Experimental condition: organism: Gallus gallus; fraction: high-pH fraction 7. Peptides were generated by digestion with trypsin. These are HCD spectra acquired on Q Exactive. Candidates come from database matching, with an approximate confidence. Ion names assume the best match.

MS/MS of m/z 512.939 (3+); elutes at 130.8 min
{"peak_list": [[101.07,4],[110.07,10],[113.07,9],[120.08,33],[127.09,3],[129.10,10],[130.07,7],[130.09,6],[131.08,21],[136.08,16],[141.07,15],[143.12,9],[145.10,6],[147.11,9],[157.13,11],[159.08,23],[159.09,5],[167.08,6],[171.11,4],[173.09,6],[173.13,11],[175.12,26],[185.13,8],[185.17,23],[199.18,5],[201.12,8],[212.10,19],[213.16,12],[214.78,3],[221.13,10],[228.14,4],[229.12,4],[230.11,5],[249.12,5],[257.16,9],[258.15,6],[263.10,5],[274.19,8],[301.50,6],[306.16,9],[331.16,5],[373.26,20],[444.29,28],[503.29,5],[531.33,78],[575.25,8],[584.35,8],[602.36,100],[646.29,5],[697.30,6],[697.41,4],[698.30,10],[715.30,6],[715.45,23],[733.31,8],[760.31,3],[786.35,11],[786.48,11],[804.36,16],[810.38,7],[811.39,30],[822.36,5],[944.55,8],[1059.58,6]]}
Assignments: [(120.08, "F immonium"), (131.08, "a2"), (141.07, "b2-H2O"), (143.12, "int AV-CO"), (145.10, "int TA-CO"), (157.13, "int AI-CO"), (159.08, "b2"), (171.11, "int AV"), (173.09, "int TA"), (175.12, "y1"), (185.13, "int AI"), (212.10, "b3-H2O"), (221.13, "int TF-CO"), (230.11, "b3"), (249.12, "int TF"), (257.16, "y2-NH3"), (258.15, "int SAV"), (263.10, "int FD"), (274.19, "y2"), (331.16, "b4"), (373.26, "y3"), (444.29, "y4"), (531.33, "y5"), (575.25, "b6-H2O"), (584.35, "y6-H2O"), (602.36, "y6"), (715.45, "y7"), (804.36, "b9-H2O"), (822.36, "b9"), (944.55, "y10"), (1059.58, "y11")]
Sequence: GTATFDGTAIASAVVR
Conf.: high
PTMs: none; Share of listed intensity explained: 66%; Organism: Gallus gallus; Residues the ladder does not order: G1-T2, G7-A9